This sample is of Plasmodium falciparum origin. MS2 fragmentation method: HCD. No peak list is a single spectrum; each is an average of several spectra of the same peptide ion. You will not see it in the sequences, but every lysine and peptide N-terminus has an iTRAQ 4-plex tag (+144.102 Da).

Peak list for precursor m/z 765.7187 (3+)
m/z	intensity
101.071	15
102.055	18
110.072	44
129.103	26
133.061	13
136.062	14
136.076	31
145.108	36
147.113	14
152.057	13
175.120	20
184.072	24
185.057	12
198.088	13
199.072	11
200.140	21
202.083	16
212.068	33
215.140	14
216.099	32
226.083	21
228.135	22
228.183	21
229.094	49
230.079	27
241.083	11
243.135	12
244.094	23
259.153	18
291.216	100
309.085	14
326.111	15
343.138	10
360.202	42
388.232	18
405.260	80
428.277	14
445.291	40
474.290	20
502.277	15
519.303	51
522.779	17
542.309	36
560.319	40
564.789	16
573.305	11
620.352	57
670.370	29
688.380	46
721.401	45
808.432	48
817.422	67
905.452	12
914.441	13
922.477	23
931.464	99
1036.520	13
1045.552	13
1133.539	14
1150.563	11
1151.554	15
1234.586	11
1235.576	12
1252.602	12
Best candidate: TNISQENITNNNSTTNNK - almost certain, 99%
Mods: only the fixed ones
Share of listed intensity explained: 73%
Bonds covered: 14 of 17
Assigned peaks:
* 291.216 = y1
* 931.464 = b7
* 405.260 = y2
* 817.422 = b6
* 620.352 = y4
* 519.303 = y3
* 229.094 = internal NN
* 808.432 = y6
* 688.380 = b5
* 721.401 = y5
* 360.202 = b2
* 560.319 = b4
* 445.291 = a3
* 145.108 = cleaved tag
* 542.309 = b4-H2O
* 216.099 = internal SQ
* 670.370 = b5-H2O
* 184.072 = internal NS-H2O
* 244.094 = internal EN
* 922.477 = y7
* 228.135 = internal NI
* 200.140 = internal NI-CO
* 226.083 = internal EN-H2O
* 388.232 = y2-NH3
* 102.055 = imm E
* 202.083 = internal NS
* 502.277 = y3-NH3
* 101.071 = imm Q
* 1151.554 = y9 M+1
* 215.140 = internal IT
* 1133.539 = y9-NH3
* 198.088 = internal SQ-H2O
* 914.441 = b7-NH3
* 1036.520 = y8
* 1235.576 = y10-NH3 M+1
* 905.452 = y7-NH3
* 1150.563 = y9
* 1234.586 = y10-NH3
* 343.138 = internal NNN